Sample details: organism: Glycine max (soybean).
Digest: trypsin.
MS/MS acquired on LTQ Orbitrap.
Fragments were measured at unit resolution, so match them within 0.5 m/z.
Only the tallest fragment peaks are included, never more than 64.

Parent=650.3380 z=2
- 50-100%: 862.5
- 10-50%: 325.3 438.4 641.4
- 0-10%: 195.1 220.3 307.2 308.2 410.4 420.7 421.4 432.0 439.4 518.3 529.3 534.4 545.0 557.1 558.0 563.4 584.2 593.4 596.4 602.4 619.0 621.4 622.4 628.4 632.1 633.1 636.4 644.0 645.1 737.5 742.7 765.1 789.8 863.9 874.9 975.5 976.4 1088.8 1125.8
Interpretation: NPLLPSDPYQR
Match confidence: 0.65
Not ruled out: NPILPSDPYQR (0.30)
Fragment matches (best match):
862.5 → y7
641.4 → precursor-H2O^2
438.4 → b4
325.3 → b3
563.4 → y4
421.4 → b4-NH3
975.5 → y8
737.5 → b7
432.0 → y7^2
545.0 → y9^2
593.4 → y10^2
307.2 → b3-H2O
976.4 → y8 isotope
622.4 → b6
439.4 → b4 isotope
195.1 → b2-NH3